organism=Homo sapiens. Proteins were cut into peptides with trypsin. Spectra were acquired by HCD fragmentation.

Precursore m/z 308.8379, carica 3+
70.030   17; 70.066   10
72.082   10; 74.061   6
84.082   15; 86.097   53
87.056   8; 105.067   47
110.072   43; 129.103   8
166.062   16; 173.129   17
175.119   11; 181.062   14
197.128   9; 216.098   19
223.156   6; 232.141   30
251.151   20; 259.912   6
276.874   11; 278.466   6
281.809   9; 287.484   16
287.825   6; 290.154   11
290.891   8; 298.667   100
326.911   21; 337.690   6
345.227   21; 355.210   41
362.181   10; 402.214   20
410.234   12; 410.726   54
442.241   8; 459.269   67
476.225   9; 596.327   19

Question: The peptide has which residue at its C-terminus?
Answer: R, that is, arginine.

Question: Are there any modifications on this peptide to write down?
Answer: No modification to report.

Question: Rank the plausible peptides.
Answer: SQIHNLGR, 99%

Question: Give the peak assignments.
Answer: 86.097: imm L/I, 87.056: imm N, 110.072: imm H, 175.119: y(1), 216.098: b(2), 223.156: internal IH-CO, 232.141: y(2), 251.151: internal IH, 290.154: y(5)-NH3 2+, 298.667: y(5) 2+, 345.227: y(3), 355.210: y(6) 2+, 410.726: y(7)-NH3 2+, 442.241: y(4)-NH3, 459.269: y(4), 596.327: y(5)

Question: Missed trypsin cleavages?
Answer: Missed sites: 0.